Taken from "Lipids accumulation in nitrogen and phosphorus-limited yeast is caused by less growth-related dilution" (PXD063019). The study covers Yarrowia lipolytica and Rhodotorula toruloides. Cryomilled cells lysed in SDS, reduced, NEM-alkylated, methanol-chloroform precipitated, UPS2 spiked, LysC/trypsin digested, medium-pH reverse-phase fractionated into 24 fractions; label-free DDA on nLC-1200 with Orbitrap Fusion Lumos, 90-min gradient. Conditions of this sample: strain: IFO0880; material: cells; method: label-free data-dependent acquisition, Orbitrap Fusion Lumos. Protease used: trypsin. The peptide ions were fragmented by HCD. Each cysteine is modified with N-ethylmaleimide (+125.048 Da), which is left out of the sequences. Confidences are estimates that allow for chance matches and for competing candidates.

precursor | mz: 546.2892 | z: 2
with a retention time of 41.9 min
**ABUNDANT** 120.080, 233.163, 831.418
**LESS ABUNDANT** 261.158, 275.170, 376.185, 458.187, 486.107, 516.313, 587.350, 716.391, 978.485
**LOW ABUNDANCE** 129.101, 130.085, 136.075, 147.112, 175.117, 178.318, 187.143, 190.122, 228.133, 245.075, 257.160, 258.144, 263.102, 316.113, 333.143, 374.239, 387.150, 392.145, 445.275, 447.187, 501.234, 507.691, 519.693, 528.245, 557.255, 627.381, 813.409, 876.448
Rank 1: LFDEAAAVQK (99%)
Backbone bonds with an ion: 9 of 9
Residues whose order the peaks leave open: none
Peaks accounted for: imm. F 120.080 | y1-H2O 129.101 | y1-NH3 130.085 | y1 147.112 | internal-VQ 228.133 | a2 233.163 | internal-DE 245.075 | y2-H2O 257.160 | y2-NH3 258.144 | b2 261.158 | internal-FD 263.102 | y2 275.170 | internal-DEA 316.113 | y3 374.239 | b3 376.185 | internal-DEAA 387.150 | internal-FDE 392.145 | y4 445.275 | y5 516.313 | y6 587.350 | y7 716.391 | y8-H2O 813.409 | y8 831.418 | y9 978.485